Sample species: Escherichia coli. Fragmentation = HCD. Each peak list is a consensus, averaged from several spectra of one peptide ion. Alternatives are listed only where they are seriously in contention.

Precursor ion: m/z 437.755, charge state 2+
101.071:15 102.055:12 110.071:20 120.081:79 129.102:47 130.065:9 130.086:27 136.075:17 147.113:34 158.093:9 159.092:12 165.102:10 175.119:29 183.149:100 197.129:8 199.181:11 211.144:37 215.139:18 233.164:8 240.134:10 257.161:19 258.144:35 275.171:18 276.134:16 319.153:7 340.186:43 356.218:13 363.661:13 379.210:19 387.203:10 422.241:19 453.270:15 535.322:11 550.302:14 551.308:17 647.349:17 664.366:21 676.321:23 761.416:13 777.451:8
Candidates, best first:
* PIELFQK (confident, 99%)
Calculated monoisotopic mass: 873.4960 Da
Backbone bonds with an ion: 6 of 6
Protein match: Periplasmic oligopeptide-binding protein OppA (oppA, P23843)
Location: 275-281
Order not shown by the fragments: none
Labelled peaks: 101.07 is imm. Q, 102.06 is imm. E, 120.08 is imm. F, 129.10 is y1-H2O, 130.09 is y1-NH3, 147.11 is y1, 183.15 is a2, 211.14 is b2, 257.16 is y2-H2O, 258.14 is y2-NH3, 275.17 is y2, 276.13 is int(FQ), 340.19 is b3, 356.22 is int(IEL), 422.24 is y3, 453.27 is b4, 535.32 is y4, 664.37 is y5, 777.45 is y6